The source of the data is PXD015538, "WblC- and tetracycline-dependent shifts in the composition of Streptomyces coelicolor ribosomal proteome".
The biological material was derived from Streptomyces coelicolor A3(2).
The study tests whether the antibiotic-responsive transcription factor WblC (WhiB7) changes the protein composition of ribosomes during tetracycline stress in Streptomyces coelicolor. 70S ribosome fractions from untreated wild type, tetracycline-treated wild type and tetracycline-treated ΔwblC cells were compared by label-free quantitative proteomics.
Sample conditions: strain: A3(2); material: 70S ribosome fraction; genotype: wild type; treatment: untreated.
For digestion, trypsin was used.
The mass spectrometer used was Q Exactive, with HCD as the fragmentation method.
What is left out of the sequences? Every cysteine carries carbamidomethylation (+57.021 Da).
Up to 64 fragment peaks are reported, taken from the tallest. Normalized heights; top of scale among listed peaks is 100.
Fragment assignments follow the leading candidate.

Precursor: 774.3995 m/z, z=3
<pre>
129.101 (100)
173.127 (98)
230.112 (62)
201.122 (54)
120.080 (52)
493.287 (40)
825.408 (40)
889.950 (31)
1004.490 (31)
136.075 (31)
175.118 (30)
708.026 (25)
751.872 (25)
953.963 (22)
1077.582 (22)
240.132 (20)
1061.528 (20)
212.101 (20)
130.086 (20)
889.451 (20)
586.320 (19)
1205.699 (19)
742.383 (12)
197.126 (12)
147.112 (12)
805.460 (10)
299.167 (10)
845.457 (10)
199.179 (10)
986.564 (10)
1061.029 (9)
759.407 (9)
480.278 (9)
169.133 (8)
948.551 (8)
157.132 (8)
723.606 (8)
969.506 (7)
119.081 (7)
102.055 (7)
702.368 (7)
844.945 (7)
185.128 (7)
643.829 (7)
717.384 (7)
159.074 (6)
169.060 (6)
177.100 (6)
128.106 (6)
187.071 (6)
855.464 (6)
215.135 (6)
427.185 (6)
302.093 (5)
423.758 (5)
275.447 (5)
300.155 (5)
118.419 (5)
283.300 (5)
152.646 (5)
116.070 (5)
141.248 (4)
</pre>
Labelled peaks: 175.12: y1, 759.41: y6, 493.29: y8^2+, 586.32: y10^2+, 643.83: y11^2+, 751.87: y13^2+, 825.41: y14^2+, 889.45: y15^2+, 953.96: y16^2+, 1004.49: y17^2+, 1061.03: y18^2+, 201.12: b2, 742.38: y6-NH3, 855.46: y7-NH3, 173.13: a2, 159.07: internal-DA-CO, 187.07: internal-DA, 197.13: internal-LT-H2O, 215.14: internal-LT, 300.16: internal-ADL, 102.06: immonium E, 120.08: immonium F, 889.95: y15^2+ 13C, 1061.53: y18^2+ 13C
Peptide matches:
- SILTEKFSEDADLIGELRER [99%]
Modifications: none | Formula: C100H165N27O36 | Mass error: -6.2 ppm | Intensity explained: 52% | Bonds covered: 11 of 19 | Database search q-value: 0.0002